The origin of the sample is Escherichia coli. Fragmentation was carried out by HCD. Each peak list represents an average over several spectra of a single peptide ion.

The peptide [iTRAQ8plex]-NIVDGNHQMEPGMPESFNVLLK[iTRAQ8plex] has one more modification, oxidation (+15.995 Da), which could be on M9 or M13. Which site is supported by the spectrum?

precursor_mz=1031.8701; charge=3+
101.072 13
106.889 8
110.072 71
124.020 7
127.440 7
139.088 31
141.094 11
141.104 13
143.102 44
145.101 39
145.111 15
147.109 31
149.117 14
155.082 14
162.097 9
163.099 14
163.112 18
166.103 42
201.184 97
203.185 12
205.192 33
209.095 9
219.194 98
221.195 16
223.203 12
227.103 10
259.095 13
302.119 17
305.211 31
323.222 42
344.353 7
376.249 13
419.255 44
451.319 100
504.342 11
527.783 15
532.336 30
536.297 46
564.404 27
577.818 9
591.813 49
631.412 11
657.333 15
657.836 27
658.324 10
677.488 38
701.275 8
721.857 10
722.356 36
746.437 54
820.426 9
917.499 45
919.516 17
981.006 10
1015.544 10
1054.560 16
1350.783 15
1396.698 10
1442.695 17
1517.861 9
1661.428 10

The modification lies on M13, hence [iTRAQ8plex]-NIVDGNHQMEPGM[Oxidation]PESFNVLLK[iTRAQ8plex]. The modification must be on M13, not on M9, to fit b9++ at 657.333, b10++ at 721.857 and b10 at 1442.695.

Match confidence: confident
Marked peaks: 451.319 (y1), 564.404 (y2), 677.488 (y3), 1350.783 (y9), 419.255 (b1), 532.336 (b2), 631.412 (b3), 746.437 (b4), 917.499 (b6), 1054.560 (b7), 527.783 (b7++), 591.813 (b8++), 657.333 (b9++), 1442.695 (b10), 721.857 (b10++), 504.342 (a2), 302.119 (PGM[Oxidation] internal), 101.072 (imm Q), 110.072 (imm H), 305.211 (tag ion)